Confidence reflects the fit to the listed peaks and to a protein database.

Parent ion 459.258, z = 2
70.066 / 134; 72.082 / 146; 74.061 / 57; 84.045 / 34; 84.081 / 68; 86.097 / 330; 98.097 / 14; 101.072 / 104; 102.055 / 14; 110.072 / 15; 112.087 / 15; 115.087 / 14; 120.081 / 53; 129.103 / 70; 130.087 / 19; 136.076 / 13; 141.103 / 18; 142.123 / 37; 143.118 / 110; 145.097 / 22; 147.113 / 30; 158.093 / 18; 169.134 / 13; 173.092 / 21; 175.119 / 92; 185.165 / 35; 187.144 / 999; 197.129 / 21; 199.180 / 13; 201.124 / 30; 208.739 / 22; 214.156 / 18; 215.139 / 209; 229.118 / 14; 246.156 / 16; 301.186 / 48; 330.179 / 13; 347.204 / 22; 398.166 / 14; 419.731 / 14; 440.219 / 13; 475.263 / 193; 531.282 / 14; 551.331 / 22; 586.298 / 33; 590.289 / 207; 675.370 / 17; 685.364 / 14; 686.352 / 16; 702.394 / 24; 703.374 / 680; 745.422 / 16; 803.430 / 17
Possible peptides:
#1 TILDQTAR - secure
Modifications: none
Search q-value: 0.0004
Peak identities:
74.061,a1+
84.045,imm(Q-NH3)
86.097,imm(L/I)
101.072,imm(Q)
112.087,imm(R-NH3)
145.097,internal-TA-CO
158.093,y1-NH3+
173.092,internal-TA
175.119,y1+
187.144,a2+
197.129,b2-H2O+
201.124,internal-LD-CO
215.139,b2+
229.118,internal-LD
246.156,y2+
330.179,y3-NH3+
347.204,y3+
475.263,y4+
590.289,y5+
685.364,y6-H2O+
686.352,y6-NH3+
703.374,y6+

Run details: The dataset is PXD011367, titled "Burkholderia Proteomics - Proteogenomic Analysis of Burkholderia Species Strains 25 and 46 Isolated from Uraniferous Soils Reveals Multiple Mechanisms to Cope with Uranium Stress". The sample originates from Burkholderia sp. H5.7(2011). The sample: strain: SRS-46; genome: SAMN08567954; material: cells; treatment: untreated (no uranium); dose: 0 µM uranium; time: 1 day; medium: 4 M medium with 0.04% yeast extract. Proteolytic enzyme: trypsin. The measurements were made on Q Exactive.